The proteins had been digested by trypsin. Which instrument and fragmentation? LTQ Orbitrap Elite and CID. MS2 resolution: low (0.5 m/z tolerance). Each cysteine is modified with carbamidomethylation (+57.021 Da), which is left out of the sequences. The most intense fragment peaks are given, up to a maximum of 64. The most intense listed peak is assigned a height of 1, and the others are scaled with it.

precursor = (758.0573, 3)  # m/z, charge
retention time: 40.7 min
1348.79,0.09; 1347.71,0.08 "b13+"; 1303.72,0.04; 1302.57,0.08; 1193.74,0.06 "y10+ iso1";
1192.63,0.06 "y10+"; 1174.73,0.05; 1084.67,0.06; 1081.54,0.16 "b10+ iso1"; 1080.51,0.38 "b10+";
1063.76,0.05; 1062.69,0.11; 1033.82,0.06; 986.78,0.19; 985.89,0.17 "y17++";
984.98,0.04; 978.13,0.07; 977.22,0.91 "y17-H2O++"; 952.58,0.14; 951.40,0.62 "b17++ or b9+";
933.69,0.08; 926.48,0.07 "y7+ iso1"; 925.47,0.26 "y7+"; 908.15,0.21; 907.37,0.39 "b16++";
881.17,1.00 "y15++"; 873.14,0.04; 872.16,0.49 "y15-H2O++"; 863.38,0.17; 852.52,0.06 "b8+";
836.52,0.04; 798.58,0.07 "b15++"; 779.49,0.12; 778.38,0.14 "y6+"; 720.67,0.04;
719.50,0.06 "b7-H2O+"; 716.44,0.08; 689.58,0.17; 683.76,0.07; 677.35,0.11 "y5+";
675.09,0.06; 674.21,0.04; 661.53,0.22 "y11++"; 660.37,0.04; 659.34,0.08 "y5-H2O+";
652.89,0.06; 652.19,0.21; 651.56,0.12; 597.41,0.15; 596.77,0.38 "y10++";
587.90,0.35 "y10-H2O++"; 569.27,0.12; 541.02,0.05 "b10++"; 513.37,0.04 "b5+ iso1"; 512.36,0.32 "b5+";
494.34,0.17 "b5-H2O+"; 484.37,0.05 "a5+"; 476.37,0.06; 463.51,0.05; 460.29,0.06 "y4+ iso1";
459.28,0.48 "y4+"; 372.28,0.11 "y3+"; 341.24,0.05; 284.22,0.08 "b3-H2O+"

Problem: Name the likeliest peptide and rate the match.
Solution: TSLPLPQDVEPGIFTW(+31.99)SPQK [0.90]

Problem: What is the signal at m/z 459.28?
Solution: The peak at m/z 459.28 comes from y4+, that is, the last 4 residues (SPQK), charge 1+.